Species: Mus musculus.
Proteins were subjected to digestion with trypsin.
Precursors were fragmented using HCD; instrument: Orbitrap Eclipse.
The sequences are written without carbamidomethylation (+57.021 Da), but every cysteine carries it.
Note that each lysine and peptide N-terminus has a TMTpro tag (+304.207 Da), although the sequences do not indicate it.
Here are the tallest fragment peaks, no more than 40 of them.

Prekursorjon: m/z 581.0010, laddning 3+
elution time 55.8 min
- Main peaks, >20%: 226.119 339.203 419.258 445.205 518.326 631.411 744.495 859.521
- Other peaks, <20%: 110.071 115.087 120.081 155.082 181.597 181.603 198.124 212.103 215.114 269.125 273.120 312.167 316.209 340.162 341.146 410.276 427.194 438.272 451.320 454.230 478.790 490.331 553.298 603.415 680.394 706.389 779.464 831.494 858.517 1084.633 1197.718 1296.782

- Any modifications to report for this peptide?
  The answer is no.

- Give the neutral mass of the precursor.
  A neutral mass of 1739.981 Da follows from (m/z − 1.00728) × 3.

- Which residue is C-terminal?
  S, serine.

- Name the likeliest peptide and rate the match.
  1) NVLLDPQLVPGGGAS: 99%

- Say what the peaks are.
  859.521 = b5; 518.326 = b2; 631.411 = b3; 226.119 = internal-PQ; 445.205 = y6; 744.495 = b4; 419.258 = b1; 339.203 = internal-PQL; 269.125 = internal-PGGG; 340.162 = internal-PGGGA; 427.194 = y6-18; 490.331 = a2; 1084.633 = b7; 438.272 = internal-PQLV; 212.103 = internal-PGG; 341.146 = internal-DPQ; 1197.718 = b8; 454.230 = internal-LDPQ; 155.082 = internal-PG; 1296.782 = b9; 273.120 = y4-18; 603.415 = a3; 198.124 = internal-PQ-28

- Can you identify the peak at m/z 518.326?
  Identity of m/z 518.326: b2 - the first 2 residues (NV), charge 1+.